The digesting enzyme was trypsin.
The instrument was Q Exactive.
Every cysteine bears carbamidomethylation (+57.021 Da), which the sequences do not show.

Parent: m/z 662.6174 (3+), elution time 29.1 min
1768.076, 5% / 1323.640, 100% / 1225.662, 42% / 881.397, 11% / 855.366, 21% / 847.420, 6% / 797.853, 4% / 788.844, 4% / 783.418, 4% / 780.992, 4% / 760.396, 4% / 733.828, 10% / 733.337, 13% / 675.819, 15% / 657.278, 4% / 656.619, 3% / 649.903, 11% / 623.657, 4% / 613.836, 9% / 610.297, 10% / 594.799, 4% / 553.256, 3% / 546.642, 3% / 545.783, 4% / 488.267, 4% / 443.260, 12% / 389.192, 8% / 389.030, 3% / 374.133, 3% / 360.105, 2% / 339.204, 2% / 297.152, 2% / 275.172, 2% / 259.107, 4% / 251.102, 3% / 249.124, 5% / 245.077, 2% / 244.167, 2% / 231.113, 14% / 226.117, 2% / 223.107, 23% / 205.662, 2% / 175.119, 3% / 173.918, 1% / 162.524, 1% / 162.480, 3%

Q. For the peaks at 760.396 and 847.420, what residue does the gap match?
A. A gap of 87.024 fits serine (S), residue mass 87.032.

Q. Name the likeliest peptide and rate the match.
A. EFDEDMEDKSDNDKIR 99%

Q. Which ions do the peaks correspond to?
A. y14++ (855.366), y11++ (675.819), y12++ (733.337), y10++ (610.297), y7 (847.420), a2 (249.124), b2-H2O (259.107), y13++ (797.853), y8++ (488.267), y13-H2O++ (788.844), y6 (760.396), y9++ (545.783), parent-H2O+++ (656.619), b3-H2O (374.133), y1 (175.119), internal DED (360.105)